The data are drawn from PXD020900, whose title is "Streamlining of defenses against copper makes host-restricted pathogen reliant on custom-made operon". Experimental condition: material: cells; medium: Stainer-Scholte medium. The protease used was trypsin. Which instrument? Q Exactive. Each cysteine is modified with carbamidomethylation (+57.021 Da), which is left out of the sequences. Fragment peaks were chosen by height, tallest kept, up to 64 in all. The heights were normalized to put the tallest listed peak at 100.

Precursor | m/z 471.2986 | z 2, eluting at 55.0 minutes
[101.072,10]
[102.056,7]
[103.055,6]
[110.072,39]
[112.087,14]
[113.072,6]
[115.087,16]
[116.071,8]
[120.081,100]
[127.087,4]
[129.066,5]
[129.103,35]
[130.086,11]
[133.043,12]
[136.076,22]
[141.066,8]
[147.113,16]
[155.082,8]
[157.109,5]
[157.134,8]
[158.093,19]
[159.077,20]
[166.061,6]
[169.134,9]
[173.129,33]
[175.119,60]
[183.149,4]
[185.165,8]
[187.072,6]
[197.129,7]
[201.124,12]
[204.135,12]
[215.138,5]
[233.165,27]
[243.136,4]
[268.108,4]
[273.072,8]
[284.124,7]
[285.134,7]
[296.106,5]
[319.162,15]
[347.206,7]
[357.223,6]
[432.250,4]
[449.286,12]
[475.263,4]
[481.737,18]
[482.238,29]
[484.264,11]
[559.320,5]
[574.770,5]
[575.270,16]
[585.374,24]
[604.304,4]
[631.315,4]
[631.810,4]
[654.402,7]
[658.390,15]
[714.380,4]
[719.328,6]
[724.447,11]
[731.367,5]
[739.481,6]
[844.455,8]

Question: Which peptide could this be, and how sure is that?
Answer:
1. TVRPISIR, very high, 98%

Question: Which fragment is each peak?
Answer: 112.087 = immonium R-NH3, 157.109 = y1-H2O, 158.093 = y1-NH3, 173.129 = a2, 175.119 = y1, 201.124 = b2, 357.223 = b3, 585.374 = y5, 654.402 = b6, 724.447 = y6-NH3

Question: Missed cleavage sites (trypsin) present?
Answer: None.

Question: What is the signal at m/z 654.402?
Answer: m/z: 654.402 | Ion: b6 | Description: the first 6 residues (TVRPIS), charge 1+

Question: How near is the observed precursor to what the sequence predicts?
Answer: The error is +0.9 ppm, given a calculated m/z of 471.2982.